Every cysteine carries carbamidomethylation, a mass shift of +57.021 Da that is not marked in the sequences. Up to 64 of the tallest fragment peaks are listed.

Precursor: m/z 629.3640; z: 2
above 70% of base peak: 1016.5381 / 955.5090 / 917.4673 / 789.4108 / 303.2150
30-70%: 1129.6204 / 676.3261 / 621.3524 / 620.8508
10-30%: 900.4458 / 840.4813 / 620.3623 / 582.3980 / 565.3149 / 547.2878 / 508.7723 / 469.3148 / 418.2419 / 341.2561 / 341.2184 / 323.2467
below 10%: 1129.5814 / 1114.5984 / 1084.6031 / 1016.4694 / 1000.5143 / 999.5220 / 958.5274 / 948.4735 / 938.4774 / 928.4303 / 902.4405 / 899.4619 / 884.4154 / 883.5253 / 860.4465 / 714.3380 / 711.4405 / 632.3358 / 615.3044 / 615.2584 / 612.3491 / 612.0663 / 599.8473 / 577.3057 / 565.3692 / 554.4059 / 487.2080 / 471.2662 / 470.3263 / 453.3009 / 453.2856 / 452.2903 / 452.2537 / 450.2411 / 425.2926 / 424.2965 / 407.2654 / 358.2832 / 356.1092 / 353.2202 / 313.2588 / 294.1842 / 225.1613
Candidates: {"KLVQLEEDKR": "99%"}
Modified residues: none; Molecular formula: C54H96N16O18; Theoretical neutral mass: 1256.7089 Da; Error: +3.7 ppm; Matched intensity: 86%; Bonds covered: 8 of 9; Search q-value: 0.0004; Measured neutral mass: 1256.713 Da; Residues whose order the peaks leave open: K9-R10
Peak assignments:
- 225.16: b2-NH3
- 303.22: y2
- 313.26: a3
- 323.25: b3-H2O
- 341.22: internal-LVQ
- 341.26: b3
- 418.24: y3
- 452.29: b4-NH3
- 469.31: b4
- 508.77: y8^2
- 547.29: y4
- 554.41: a5
- 565.31: y9^2
- 565.37: b5-NH3
- 582.40: b5
- 620.36: p-H2O^2
- 620.85: p-NH3^2
- 621.35: p-NH3^2 M+1
- 676.33: y5
- 711.44: b6
- 789.41: y6
- 840.48: b7
- 899.46: y7-H2O
- 900.45: y7-NH3
- 917.47: y7
- 938.48: b8-NH3
- 955.51: b8
- 999.52: y8-NH3
- 1016.54: y8
- 1129.62: y9

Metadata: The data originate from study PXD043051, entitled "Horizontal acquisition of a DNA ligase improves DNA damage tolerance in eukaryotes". The material is from Adineta vaga. Recorded for this sample: material: whole animal soluble protein extract. Digestion enzyme: trypsin. Acquired on timsTOF Pro.